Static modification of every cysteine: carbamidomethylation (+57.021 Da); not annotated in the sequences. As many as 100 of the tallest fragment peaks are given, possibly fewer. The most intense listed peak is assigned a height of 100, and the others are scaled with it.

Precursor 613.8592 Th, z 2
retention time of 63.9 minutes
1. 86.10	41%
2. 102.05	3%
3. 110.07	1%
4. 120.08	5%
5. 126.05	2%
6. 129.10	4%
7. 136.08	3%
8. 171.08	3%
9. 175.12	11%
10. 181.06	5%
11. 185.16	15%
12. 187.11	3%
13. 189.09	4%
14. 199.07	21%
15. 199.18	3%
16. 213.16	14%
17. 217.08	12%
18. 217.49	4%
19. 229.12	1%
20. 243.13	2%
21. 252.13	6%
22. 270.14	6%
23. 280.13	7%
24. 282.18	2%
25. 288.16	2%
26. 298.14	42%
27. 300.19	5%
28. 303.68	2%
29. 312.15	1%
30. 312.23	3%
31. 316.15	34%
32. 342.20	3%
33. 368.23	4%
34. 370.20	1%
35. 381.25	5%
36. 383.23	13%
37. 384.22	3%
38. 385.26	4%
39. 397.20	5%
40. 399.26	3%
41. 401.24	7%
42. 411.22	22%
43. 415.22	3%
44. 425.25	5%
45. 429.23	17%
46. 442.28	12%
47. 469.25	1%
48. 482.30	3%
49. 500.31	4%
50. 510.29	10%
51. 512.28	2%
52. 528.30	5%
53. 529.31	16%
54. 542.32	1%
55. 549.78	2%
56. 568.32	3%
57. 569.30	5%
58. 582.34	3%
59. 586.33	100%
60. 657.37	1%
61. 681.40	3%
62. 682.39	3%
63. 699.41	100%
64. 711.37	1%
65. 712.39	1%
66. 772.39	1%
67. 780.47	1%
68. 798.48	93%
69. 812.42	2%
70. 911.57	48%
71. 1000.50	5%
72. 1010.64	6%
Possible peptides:
1) ESVIVLGSGPIR (99%)
Modifications: none
Chemical formula: C54H95N15O17
Monoisotopic mass: 1225.7030 Da
Precursor mass error: +0.7 ppm
Share of listed intensity explained: 86%
Bonds covered: 9 of 11
Species: Streptococcus mutans
Residues the ladder does not order: E1-S2, P10-I11
Ion assignments: 175.12 [y1] | 385.26 [y3] | 442.28 [y4] | 529.31 [y5] | 586.33 [y6] | 699.41 [y7] | 798.48 [y8] | 911.57 [y9] | 1010.64 [y10] | 217.08 [b2] | 316.15 [b3] | 429.23 [b4] | 528.30 [b5] | 368.23 [y3-NH3] | 425.25 [y4-NH3] | 512.28 [y5-NH3] | 568.32 [y6-H2O] | 569.30 [y6-NH3] | 681.40 [y7-H2O] | 682.39 [y7-NH3] | 780.47 [y8-H2O] | 199.07 [b2-H2O] | 298.14 [b3-H2O] | 411.22 [b4-H2O] | 510.29 [b5-H2O] | 102.05 [a1] | 189.09 [a2] | 288.16 [a3] | 401.24 [a4] | 500.31 [a5] | 185.16 [int(VI-CO)] | 187.11 [int(SV)] | 213.16 [int(VI)] | 282.18 [int(SVI-H2O)] | 300.19 [int(SVI)] | 312.23 [int(VIV)] | 399.26 [int(SVIV)] | 86.10 [imm L/I]
Probable second peptide in the scan: TGRPAVETVFTVLHAGGK, 3+, precursor 614.01. Ions: 469.25 [y5] | 582.34 [b6] | 711.37 [b7] | 812.42 [b8]

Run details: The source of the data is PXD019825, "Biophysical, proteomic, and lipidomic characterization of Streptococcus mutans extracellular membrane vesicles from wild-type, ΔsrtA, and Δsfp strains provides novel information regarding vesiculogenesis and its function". Material from Streptococcus mutans serotype C was analysed. Recorded for this sample: material: cytoplasmic membrane; medium: Terleckyj defined medium; genotype: wild type. enzyme=trypsin. The spectra were recorded on Q Exactive HF.